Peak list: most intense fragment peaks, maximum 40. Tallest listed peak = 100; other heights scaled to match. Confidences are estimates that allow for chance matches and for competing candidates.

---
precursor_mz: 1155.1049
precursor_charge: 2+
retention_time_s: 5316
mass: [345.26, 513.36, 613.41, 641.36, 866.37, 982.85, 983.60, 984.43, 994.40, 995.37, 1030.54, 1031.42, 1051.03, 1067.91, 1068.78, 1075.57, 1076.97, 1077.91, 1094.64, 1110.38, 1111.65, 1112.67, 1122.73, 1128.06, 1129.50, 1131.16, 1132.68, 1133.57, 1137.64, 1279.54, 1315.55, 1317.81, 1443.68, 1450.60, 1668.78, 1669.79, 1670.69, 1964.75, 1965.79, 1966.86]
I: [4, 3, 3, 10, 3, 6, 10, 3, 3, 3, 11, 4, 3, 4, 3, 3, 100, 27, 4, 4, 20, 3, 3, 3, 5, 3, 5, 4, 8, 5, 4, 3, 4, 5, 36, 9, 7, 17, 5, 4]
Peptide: (+229.16)-DPAQPQQWVSSQVLLC(+125.05)R (90%)
Modifications: a TMT 6/10/11-plex tag on the N-terminus and N-ethylmaleimide on C16
Chemical formula: C99[13C]4H162N27[15N]O30S
Monoisotopic mass: 2308.1837 Da
Error: +5.0 ppm
Matched intensity: 43%
Cleavages seen: 7 of 16
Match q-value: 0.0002
Organism: Mus musculus
Neutral mass: 2308.195 Da
Order taken from the database: P2-A3, P5-Q6, S10-R17
Annotated peaks: 1030.54: y8; 1129.50: y9; 1315.55: y10; 1443.68: y11; 1668.78: y13; 1964.75: y16; 982.85: y16(2+); 345.26: b1; 513.36: b3; 641.36: b4; 866.37: b6; 994.40: b7; 1279.54: b9; 1111.65: y9-H2O; 613.41: a4; 1031.42: y8+i; 1112.67: y9-H2O+i; 1669.79: y13+i; 1965.79: y16+i

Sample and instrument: The origin of the sample is Mus musculus. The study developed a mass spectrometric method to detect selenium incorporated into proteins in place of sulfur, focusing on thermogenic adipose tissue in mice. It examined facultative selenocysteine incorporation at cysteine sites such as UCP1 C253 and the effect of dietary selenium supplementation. The protease here was trypsin. The measurements used LTQ Orbitrap Velos as the mass spectrometer and CID for fragmentation. Fragment m/z values are accurate only to about 0.5.